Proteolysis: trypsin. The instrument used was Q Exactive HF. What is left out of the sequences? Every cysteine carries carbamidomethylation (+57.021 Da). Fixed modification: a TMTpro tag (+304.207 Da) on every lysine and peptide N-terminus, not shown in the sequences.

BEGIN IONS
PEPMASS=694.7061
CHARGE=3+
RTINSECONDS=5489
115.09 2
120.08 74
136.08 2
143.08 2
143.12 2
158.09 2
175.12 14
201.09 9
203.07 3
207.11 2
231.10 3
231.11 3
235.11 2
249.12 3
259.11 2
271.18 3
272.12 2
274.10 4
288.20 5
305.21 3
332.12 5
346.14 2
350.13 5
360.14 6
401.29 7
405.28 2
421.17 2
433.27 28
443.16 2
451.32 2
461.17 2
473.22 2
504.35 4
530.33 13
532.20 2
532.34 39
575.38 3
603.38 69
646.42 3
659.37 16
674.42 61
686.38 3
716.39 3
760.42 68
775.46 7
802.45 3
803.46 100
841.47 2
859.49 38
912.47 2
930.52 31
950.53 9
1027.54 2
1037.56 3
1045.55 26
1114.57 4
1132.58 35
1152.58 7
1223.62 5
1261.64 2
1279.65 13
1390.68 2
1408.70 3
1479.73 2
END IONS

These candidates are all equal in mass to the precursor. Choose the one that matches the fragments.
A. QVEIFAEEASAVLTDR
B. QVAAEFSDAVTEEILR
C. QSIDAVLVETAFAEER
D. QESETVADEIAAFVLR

B, which is QVAAEFSDAVTEEILR.

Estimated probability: 99%
Fragment annotation: 115.09 internal AA-CO; 120.08 immonium F; 143.08 internal AA; 158.09 y1-NH3; 175.12 y1; 201.09 internal AE; 203.07 internal SD; 207.11 internal FS-CO; 231.10 internal TE; 235.11 internal FS; 271.18 y2-NH3; 272.12 internal AAE; 274.10 internal SDA; 288.20 y2; 305.21 cleaved tag; 332.12 internal FSD-H2O; 350.13 internal FSD; 360.14 internal TEE; 401.29 y3; 405.28 a1; 421.17 internal FSDA; 433.27 b1; 473.22 internal TEEI; 504.35 a2; 530.33 y4; 532.34 b2; 575.38 a3; 603.38 b3; 646.42 a4; 659.37 y5; 674.42 b4; 760.42 y6; 775.46 a5; 803.46 b5; 841.47 y7-H2O; 859.49 y7; 930.52 y8; 950.53 b6; 1027.54 y9-H2O; 1037.56 b7; 1045.55 y9; 1114.57 y10-H2O; 1132.58 y10; 1152.58 b8; 1223.62 b9; 1261.64 y11-H2O; 1279.65 y11; 1390.68 y12-H2O; 1408.70 y12; 1479.73 y13